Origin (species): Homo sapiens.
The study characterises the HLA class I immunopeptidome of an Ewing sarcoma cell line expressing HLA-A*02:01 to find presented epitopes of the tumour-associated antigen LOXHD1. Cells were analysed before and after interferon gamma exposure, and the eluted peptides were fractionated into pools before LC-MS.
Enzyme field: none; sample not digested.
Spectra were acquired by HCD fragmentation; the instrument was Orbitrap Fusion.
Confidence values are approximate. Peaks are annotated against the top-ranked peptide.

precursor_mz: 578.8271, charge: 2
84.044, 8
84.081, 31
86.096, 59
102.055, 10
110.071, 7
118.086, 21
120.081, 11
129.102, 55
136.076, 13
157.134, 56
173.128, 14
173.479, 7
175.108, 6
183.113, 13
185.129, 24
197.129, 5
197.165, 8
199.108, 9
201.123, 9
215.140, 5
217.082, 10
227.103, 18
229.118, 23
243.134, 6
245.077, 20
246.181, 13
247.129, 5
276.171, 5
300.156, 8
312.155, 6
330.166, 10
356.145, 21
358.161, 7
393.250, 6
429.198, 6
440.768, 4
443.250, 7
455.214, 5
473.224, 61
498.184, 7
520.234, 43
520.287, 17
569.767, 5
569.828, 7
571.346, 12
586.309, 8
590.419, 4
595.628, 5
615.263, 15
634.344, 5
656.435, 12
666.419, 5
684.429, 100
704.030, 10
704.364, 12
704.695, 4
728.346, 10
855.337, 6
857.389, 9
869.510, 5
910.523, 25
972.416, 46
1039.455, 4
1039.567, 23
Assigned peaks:
m/z 118.086: y1
m/z 247.129: y2
m/z 473.224: y4
m/z 586.309: y5
m/z 571.346: b5
m/z 684.429: b6
m/z 910.523: b8
m/z 1039.567: b9
m/z 520.287: b9²⁺
m/z 229.118: y2-H2O
m/z 358.161: y3-H2O
m/z 455.214: y4-H2O
m/z 666.419: b6-H2O
m/z 656.435: a6
m/z 312.155: internal LSE-H2O
m/z 330.166: internal LSE
m/z 356.145: internal PEE
m/z 443.250: internal LSEL
m/z 84.044: imm(E-H2O)
m/z 84.081: imm(K-NH3)
m/z 86.096: imm(L/I)
m/z 102.055: imm(E)
Sequence: KLSELLPEEV (0.90)
Calculated mass: 1155.6387 Da
Precursor mass error: +0.8 ppm
Bond coverage: 4 of 9
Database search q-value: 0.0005
Protein match: Nucleolar protein 58 (NOP58, Q9Y2X3)
Order not shown by the fragments: K1-L5, P7-E8